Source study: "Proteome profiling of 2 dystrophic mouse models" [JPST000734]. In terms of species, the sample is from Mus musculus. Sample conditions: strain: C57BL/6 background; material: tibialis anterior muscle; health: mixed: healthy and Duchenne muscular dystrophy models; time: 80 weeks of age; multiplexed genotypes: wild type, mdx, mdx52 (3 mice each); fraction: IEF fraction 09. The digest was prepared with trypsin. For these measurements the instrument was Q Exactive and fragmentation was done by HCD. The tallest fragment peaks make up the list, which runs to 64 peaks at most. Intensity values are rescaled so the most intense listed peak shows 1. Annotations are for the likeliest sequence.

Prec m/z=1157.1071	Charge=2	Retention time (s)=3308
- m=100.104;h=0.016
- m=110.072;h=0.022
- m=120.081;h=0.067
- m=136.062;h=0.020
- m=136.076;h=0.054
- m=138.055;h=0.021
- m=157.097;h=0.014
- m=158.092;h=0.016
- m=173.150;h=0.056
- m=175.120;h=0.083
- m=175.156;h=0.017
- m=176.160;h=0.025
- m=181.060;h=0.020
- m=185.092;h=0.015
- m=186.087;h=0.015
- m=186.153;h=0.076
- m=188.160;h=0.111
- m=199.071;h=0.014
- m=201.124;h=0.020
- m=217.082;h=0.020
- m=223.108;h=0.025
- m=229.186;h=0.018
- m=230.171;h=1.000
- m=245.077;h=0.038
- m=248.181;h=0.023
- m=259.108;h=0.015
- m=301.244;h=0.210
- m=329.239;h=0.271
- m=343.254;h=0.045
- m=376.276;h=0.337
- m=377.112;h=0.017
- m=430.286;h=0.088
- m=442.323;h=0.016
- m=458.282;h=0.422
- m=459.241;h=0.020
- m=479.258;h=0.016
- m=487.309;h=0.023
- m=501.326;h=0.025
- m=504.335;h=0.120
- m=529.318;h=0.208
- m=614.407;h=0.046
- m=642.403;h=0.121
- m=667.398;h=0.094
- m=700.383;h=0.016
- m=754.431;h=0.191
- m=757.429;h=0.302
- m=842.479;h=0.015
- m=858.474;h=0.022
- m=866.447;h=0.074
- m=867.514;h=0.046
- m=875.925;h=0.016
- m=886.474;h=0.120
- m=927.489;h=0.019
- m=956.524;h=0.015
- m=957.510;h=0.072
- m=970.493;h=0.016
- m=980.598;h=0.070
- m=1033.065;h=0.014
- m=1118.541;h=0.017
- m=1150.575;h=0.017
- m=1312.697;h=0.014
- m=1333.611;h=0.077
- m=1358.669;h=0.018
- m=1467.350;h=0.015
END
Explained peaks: 136.08 is imm. Y, 199.07 is TD-H2O internal, 201.12 is LS internal, 217.08 is TD internal, 230.17 is tag ion, 245.08 is DE internal, 301.24 is a1+, 329.24 is b1+, 376.28 is y1+, 377.11 is C(cam)TD internal, 430.29 is a2+, 458.28 is b2+, 487.31 is y2-NH3+, 501.33 is a3+, 504.34 is y2+, 529.32 is b3+, 614.41 is a4+, 642.40 is b4+, 667.40 is y3+, 754.43 is y4+, 757.43 is b5+, 858.47 is a6+, 867.51 is y5+, 886.47 is b6+, 957.51 is b7+, 980.60 is y6+, 1333.61 is b10+
Best candidate: (tmt)-VEALDEAC(cam)TDLLSYQK(tmt)
Chance of being right: 0.99
Modified residues: a TMT 6/10/11-plex tag on the N-terminus, carbamidomethylation on C8 and a TMT 6/10/11-plex tag on K16; Theoretical neutral mass: 2312.1976 Da; Mass error: +0.9 ppm; Share of listed intensity explained: 79%; Protein's organism: Mus musculus